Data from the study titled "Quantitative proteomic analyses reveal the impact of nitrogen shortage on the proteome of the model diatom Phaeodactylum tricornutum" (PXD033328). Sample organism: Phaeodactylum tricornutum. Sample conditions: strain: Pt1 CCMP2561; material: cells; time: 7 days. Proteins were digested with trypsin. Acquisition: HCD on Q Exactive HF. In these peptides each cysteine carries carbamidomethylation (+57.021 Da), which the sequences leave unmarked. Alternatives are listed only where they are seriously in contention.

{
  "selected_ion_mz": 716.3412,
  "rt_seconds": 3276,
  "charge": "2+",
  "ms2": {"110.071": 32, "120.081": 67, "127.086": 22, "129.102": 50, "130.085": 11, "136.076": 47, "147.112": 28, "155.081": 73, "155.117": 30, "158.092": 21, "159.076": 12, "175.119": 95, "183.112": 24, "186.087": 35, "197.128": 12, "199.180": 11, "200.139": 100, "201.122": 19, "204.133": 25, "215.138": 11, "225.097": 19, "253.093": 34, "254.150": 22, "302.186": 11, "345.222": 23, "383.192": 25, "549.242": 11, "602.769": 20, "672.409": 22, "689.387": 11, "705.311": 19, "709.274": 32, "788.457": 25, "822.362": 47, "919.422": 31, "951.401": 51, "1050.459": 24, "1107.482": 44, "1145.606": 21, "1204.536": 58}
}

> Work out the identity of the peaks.
158.09: y1-NH3, 175.12: y1, 200.14: a2, 254.15: internal PGV, 383.19: internal PGVE, 549.24: y4, 602.77: y10(2+), 709.27: y5, 822.36: y6, 951.40: y7, 1050.46: y8, 1107.48: y9, 1204.54: y10

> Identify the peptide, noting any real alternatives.
NLPGVELCCVDR
ID confidence: firm

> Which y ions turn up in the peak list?
y1, y4, y5, y6, y7, y8, y9 and y10.

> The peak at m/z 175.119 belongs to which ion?
The m/z 175.119 peak is y1, meaning the last residue (R), charge 1+.